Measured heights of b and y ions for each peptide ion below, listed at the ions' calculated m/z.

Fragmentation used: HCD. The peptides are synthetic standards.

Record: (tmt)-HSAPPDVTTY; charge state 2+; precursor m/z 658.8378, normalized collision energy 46
182.081|18.0(y1) 283.129|7.0(y2) 367.229|34.0(b1) 417.719|2.0(b6^2) 454.261|75.0(b2)
525.298|100.0(b3) 622.351|3.0(b4) 834.431|24.0(b6)

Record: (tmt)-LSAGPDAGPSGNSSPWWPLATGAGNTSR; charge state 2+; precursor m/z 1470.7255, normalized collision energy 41
175.119|19.0(y1) 262.151|7.0(y2) 343.254|68.0(b1) 363.199|5.0(y3) 430.286|78.0(b2)
477.242|4.0(y4) 501.323|46.0(b3) 534.263|10.0(y5) 558.345|44.0(b4) 605.300|5.0(y6)
655.398|3.0(b5) 662.322|21.0(y7) 763.369|14.0(y8) 770.425|100.0(b6) 834.406|15.0(y9)
841.462|18.0(b7) 898.483|16.0(b8) 947.490|5.0(y10) 1044.543|62.0(y11) 1082.568|4.0(b10)
1139.589|2.0(b11) 1230.623|9.0(y12) 1253.632|3.0(b12) 1416.702|2.0(y13) 1513.755|7.0(y14)

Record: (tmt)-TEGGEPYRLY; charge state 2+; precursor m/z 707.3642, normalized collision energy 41
182.081|4.0(y1) 295.165|5.0(y2) 331.218|13.0(b1) 451.266|5.0(y3) 460.260|17.0(b2)
517.282|10.0(b3) 560.285|11.0(b8^2) 574.303|34.0(b4) 614.330|2.0(y4) 616.827|1.0(b9^2)
703.346|100.0(b5) 711.382|44.0(y5) 800.399|7.0(b6) 840.425|1.0(y6) 897.446|3.0(y7)
954.468|19.0(y8) 963.462|11.0(b7) 1083.510|7.0(y9)

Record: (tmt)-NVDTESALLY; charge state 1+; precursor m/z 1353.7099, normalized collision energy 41
344.213|80.0(b1) 443.282|25.0(b2) 558.308|100.0(b3) 659.356|22.0(b4) 788.399|46.0(b5)
875.431|38.0(b6) 946.468|12.0(b7)

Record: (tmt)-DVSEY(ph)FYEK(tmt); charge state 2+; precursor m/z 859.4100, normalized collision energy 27
345.197|100.0(b1) 376.276|92.0(y1) 444.266|92.0(b2) 505.318|27.0(y2) 531.298|24.0(b3)
660.340|31.0(b4) 668.382|20.0(y3) 815.450|18.0(y4) 903.370|15.0(b5) 1050.438|10.0(b6)
1058.480|17.0(y5) 1187.522|10.0(y6) 1213.502|7.0(b7) 1274.554|42.0(y7) 1342.544|21.0(b8)
1373.623|18.0(y8)

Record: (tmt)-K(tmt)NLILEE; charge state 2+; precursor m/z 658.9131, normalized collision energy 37
148.060|3.7(y1) 277.103|2.5(y2) 390.187|1.2(y3) 464.323|100.0(b4^2) 520.865|43.2(b5^2)
585.387|25.9(b6^2) 587.428|4.9(b1) 701.471|7.4(b2) 814.555|9.9(b3) 927.639|6.2(b4)
1040.723|1.2(b5)

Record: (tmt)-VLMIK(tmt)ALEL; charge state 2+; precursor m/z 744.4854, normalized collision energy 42
132.102|1.0(y1) 329.239|100.0(b1) 442.323|79.0(b2) 522.356|48.0(b5^2) 557.875|47.0(b6^2)
573.363|91.0(b3) 614.417|20.0(b7^2) 678.938|18.0(b8^2) 686.447|42.0(b4) 802.524|20.0(y5)
915.608|12.0(y6) 1043.705|3.0(b5) 1046.648|12.0(y7) 1159.732|13.0(y8)

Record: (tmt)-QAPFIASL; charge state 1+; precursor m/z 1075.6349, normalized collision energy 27
219.134|1.0(y2) 358.229|36.0(b1) 403.255|1.0(y4) 429.266|100.0(b2) 526.319|4.0(b3)
647.376|19.0(y6) 673.387|30.0(b4) 718.413|13.0(y7) 786.471|65.0(b5) 857.508|57.0(b6)
944.540|24.0(b7)

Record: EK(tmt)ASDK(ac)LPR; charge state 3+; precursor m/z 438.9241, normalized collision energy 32
136.589|2.0(y2^2) 175.119|27.0(y1) 272.172|100.0(y2) 278.184|6.0(y4^2) 335.698|3.0(y5^2)
379.214|6.0(y6^2) 385.256|49.0(y3) 487.308|76.0(b2) 555.361|51.0(y4) 558.345|18.0(b3)
593.361|12.0(y8^2) 645.377|3.0(b4) 670.388|50.0(y5) 757.420|30.0(y6) 760.404|20.0(b5)
828.457|13.0(y7)